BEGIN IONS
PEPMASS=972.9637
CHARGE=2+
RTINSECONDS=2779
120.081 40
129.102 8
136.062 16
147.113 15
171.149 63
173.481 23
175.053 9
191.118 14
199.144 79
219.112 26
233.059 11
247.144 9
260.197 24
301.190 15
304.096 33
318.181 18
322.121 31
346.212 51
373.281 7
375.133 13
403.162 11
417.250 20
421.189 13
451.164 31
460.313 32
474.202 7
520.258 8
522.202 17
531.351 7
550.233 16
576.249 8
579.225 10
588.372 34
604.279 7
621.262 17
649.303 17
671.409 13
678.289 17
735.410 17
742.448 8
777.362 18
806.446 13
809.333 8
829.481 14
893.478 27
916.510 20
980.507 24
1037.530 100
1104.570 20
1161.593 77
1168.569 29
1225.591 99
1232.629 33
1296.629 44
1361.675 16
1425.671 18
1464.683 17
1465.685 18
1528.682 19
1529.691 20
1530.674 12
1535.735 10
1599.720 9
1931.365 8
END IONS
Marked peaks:
  147.11 y1
  260.20 y2
  373.28 y3
  460.31 y4
  531.35 y5
  588.37 y6
  735.41 y7
  806.45 y8
  893.48 y9
  980.51 y10
  1037.53 y11
  1168.57 y12
  1225.59 y13
  1296.63 y14
  1425.67 y15
  1528.68 y16
  1599.72 y17
  199.14 b2
  346.21 b3
  417.25 b4
  520.26 b5
  649.30 b6
  777.36 b8
  129.10 y1-H2O
  671.41 y7-CH4SO
  742.45 y8-CH4SO
  829.48 y9-CH4SO
  916.51 y10-CH4SO
  1104.57 y12-CH4SO
  1161.59 y13-CH4SO
  1232.63 y14-CH4SO
  1361.68 y15-CH4SO
  1464.68 y16-CH4SO
  171.15 a2
  175.05 int. AC
  191.12 int. FA-CO
  219.11 int. FA
  233.06 int. CE
  247.14 int. VF
  304.10 int. ACE
  318.18 int. VFA
  322.12 int. FAC
  375.13 int. ACEA
  421.19 int. VFAC
  451.16 int. FACE
  120.08 imm. F
  1465.69 y16-CH4SO M+1
  1529.69 y16 M+1
Possible peptides:
  VVFACEAGMGSSAM(+15.99)GASILK (almost certain)
Molecular formula: C82H137N21O27S3; Bond coverage: 18 of 19; Taxon: Alicyclobacillus acidoterrestris; Precursor neutral mass: 1943.913 Da

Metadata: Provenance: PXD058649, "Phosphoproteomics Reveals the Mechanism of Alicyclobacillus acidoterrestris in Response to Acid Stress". Sampled organism(s): Alicyclobacillus acidoterrestris. Recorded for this sample: material: cells; medium: AAM medium. For digestion, trypsin was used. Precursors were fragmented using HCD; instrument: Q Exactive HF.